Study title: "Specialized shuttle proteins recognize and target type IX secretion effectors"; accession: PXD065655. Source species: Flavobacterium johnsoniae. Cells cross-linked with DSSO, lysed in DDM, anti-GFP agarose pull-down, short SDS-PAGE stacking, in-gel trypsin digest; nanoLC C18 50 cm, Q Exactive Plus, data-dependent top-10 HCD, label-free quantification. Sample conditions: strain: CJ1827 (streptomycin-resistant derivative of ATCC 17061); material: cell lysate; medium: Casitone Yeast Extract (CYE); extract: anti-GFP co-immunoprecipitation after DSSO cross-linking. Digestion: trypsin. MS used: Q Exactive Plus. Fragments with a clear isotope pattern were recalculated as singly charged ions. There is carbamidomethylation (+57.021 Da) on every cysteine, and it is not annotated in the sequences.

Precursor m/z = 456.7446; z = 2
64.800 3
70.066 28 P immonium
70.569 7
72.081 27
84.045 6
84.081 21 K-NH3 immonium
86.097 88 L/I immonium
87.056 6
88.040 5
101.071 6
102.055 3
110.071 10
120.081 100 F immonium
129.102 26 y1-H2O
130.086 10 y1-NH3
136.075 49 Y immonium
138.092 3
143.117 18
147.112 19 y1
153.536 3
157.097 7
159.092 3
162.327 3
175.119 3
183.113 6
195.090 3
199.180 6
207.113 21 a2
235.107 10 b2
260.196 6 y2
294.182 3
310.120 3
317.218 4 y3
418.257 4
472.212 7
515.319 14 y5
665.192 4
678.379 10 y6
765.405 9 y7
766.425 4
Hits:
1) FSYPTGIK | near certain
Modifications: none | Molecular formula: C44H65N9O12 | Error: -0.7 ppm | Matched intensity: 73% | Bond coverage: 6 of 7 | Source protein: Candidate beta-D-/alpha-L-glycosidase Glycoside hydrolase family 43 (Fjoh_3109, A5FFA0) | Species: Flavobacterium johnsoniae | Precursor neutral mass: 911.475 Da | Residues the ladder does not order: P4-T5